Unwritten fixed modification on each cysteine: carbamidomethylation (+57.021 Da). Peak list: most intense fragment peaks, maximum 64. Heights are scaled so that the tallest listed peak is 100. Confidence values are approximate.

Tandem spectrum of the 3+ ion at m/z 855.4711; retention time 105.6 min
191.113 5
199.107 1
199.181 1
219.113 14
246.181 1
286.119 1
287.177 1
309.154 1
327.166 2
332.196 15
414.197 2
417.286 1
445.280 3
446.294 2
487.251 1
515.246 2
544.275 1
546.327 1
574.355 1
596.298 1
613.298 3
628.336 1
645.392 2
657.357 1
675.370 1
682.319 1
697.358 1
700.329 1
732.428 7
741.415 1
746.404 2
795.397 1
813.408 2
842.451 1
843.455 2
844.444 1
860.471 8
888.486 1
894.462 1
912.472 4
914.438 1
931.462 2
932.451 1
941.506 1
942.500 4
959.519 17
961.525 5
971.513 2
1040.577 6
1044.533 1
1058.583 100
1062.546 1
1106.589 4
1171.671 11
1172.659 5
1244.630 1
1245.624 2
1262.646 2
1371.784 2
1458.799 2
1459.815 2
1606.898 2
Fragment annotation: y2 246.181, y4 446.294, y5 574.355, y6 645.392, y7 732.428, y8 860.471, y9 961.525, y10 1058.583, y11 1171.671, y13 1371.784, y14 1458.799, b2 219.113, b3 332.196, b4 445.280, b5 546.327, b6 675.370, b7 746.404, b9 959.519, b10 1106.589, y8-17 843.455, y10-18 1040.577, b6-18 657.357, b9-18 941.506, b9-17 942.500, b12-18 1262.646, a4 417.286, int. PT 199.107, int. PTQ-18 309.154, int. PTQ 327.166, int. EANV 414.197
Interpretation: AFLITEANVFSSLLPTQSAQSLVK
ID confidence: almost certain
Lower-ranked matches: none
Molecular formula: C117H190N28O36
Calculated monoisotopic mass: 2563.3898 Da
Mass error: +0.7 ppm
Cleavages seen: 18 of 23
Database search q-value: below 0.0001
Species: Sordaria macrospora
Order not fixed by the main ion series: A1-F2, N8-V9, S12-L13, S21-L22, V23-K24

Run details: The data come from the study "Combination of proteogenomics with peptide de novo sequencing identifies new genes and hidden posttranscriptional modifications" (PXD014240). The sample was prepared from Sordaria macrospora. Sample conditions: strain: R19027 (wild type); genotype: wild type; genome: PRJNA391581; material: mycelium; time: 7 days; medium: BMM liquid medium; method: trypsin digestion, pH 8. Enzymatic digestion was performed using trypsin.